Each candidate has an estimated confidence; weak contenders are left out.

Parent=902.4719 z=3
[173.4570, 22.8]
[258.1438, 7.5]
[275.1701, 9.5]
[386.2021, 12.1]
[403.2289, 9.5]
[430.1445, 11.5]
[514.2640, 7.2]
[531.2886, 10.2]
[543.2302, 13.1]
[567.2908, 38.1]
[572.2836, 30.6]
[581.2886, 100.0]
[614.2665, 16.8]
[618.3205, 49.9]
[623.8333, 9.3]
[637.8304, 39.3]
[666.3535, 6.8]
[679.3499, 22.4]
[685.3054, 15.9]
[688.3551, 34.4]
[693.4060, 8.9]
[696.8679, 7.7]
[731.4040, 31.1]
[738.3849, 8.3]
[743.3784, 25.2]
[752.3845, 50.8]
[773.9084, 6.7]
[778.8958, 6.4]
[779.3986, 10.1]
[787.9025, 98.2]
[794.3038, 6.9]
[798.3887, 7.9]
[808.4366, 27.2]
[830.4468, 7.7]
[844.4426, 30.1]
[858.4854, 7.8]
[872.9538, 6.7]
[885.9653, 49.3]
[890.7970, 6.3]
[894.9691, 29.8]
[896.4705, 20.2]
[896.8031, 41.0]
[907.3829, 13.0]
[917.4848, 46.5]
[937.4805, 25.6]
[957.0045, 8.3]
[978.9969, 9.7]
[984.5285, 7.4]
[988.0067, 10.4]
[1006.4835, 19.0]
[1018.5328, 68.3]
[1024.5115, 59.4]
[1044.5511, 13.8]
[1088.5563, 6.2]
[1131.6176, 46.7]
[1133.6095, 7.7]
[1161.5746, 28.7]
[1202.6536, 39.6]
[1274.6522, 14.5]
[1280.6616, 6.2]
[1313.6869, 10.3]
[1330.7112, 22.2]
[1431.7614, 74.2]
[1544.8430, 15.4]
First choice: RYIFIDESHITQALTWLSQQQK
Conf.: very high
Modifications: none
Explained intensity: 82%
Bonds covered: 16 of 21
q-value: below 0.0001
From protein: Alpha-2-macroglobulin-P (A2m, Q6GQT1)
Residues: 1054-1075
Protein's organism: Mus musculus
Measured neutral mass: 2704.394 Da
Fragment ions:
b9++	581.2886
b13++	787.9025
y12+	1431.7614
y8+	1018.5328
b8+	1024.5115
b12++	752.3845
y5+	618.3205
b15-H2O++	885.9653
y9+	1131.6176
y7+	917.4848
precursor-NH3+++	896.8031
y10+	1202.6536
b10++	637.8304
b11++	688.3551
y6+	731.4040
b9-H2O++	572.2836
b14++	844.4426
b15++	894.9691
b9+	1161.5746
b6+	808.4366
b7+	937.4805
b12-H2O++	743.3784
b11-H2O++	679.3499
y11+	1330.7112
precursor-H2O+++	896.4705
y13+	1544.8430
b10+	1274.6522
b17++	1044.5511
y3-NH3+	386.2021
b16++	988.0067
y11-NH3+	1313.6869
y4+	531.2886
b13-H2O++ isotope	779.3986
b16-H2O++	978.9969
y3+	403.2289
y2+	275.1701
b5+	693.4060
y2-NH3+	258.1438
y4-NH3+	514.2640
b13-H2O++	778.8958

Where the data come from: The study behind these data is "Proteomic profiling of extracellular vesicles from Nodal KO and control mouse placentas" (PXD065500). Organism of origin: Mus musculus. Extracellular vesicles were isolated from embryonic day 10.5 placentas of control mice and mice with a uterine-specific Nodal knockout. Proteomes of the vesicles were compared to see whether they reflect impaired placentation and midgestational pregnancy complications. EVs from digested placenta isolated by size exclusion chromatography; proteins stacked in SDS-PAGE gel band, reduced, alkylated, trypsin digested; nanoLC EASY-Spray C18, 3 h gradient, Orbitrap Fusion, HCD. Sample details: material: placental extracellular vesicles; time: embryonic day 10.5; extract: size exclusion chromatography EVs, gel band. The digest was prepared with trypsin. Tandem mass spectra were obtained on Orbitrap Fusion.